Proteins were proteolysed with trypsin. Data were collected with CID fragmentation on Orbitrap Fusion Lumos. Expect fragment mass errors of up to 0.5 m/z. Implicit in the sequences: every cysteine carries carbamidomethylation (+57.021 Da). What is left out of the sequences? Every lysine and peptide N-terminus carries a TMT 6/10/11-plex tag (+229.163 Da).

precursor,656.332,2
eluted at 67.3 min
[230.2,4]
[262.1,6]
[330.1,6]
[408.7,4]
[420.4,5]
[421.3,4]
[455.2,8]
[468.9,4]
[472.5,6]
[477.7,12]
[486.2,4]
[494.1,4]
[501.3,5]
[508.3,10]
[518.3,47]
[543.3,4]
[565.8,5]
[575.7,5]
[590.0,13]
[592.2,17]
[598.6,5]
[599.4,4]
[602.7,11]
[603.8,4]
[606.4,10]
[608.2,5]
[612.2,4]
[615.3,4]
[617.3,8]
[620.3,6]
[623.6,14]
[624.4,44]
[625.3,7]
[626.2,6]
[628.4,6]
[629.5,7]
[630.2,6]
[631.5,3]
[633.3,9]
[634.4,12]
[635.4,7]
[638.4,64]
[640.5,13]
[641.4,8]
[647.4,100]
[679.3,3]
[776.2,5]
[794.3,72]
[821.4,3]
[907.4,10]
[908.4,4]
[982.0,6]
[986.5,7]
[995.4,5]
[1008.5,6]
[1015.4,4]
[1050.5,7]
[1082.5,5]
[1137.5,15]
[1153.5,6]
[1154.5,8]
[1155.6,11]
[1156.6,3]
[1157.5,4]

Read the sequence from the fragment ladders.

The precursor m/z of 656.332 at charge 2+ translates to a neutral mass of 1310.649 Da.

The y series goes from the C-terminus, and its starting value is water plus a proton (19.018):
y? 518.3: +499.3 = an unresolved gap
y? 633.3: +115.0 = D
y? 821.4: +188.1 = perhaps G + M, or S + T (order unknown)
y? 995.4: +174.0 = maybe S + S
Remainder from the last y ion to MH+: 316.3 = S with the terminal +229.16

b series | from N-terminus | start H+ (1.007):
b? 592.2: +591.2 = an unresolved gap
b? 679.3: +87.1 = S
b? 794.3: +115.0 = D
b? 907.4: +113.1 = L/I
b? 1008.5: +101.1 = T
b? 1137.5: +129.0 = E
Difference between MH+ less water and the last b ion: 156.1 = R

Across the two ladders, b 592.2 to the complement of y 821.4: 100.9 = T

Putting the steps together: S<gap 174.0>TSDLTER. This is not a full sequence. L stands for leucine or isoleucine, which have the same mass.

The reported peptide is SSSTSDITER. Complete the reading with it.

SS weighs 174.064, for the gap of 174.0.
The peptide's calculated mass is 1310.652 Da.

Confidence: 99%
Assignments: y4-NH3 at 501.3 | y4 at 518.3 | b4 at 592.2 | y5-H2O at 615.3 | y5 at 633.3 | p-H2O²⁺ at 647.4 | b5 at 679.3 | b6 at 794.3 | y7 at 821.4 | b7 at 907.4 | y9 at 995.4 | b8 at 1008.5 | b9 at 1137.5